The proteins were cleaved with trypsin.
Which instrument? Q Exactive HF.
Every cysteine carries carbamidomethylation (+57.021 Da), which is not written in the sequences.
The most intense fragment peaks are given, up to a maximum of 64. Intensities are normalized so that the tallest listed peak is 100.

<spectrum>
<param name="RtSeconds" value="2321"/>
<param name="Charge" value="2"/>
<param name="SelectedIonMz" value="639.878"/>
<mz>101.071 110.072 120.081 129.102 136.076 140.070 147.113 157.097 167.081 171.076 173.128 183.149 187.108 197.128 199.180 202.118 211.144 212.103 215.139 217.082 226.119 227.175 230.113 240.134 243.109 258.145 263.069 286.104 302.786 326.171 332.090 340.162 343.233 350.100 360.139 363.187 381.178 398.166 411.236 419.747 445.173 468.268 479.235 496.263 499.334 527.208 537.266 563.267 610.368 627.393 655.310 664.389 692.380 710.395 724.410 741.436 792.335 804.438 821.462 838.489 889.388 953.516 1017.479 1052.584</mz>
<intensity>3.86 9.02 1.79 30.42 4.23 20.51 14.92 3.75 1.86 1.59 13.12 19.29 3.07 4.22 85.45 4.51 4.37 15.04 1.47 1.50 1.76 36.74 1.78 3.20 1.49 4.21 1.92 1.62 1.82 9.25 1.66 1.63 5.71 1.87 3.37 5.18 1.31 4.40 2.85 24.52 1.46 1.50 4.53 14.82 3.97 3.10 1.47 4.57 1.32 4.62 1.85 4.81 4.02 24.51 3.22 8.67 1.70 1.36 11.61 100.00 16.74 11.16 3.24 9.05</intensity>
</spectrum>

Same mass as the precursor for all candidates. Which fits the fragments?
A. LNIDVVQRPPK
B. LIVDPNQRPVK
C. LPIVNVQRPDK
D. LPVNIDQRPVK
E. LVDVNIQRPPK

Chosen: B (LIVDPNQRPVK).

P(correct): 99%
Peak annotations: 838.49 [y7] | 199.18 [a2] | 227.18 [b2] | 129.10 [y1-H2O] | 419.75 [y7++] | 212.10 [int(PN)] | 147.11 [y1] | 496.26 [int(PNQR)] | 821.46 [y7-NH3] | 953.52 [y8] | 1052.58 [y9] | 741.44 [y6] | 343.23 [y3] | 627.39 [y5] | 197.13 [int(PV)] | 692.38 [int(PNQRPV)] | 499.33 [y4] | 101.07 [imm Q] | 724.41 [y6-NH3] | 411.24 [y7-NH3++] | 340.16 [int(PNQ)] | 243.11 [int(NQ)] | 610.37 [y5-NH3]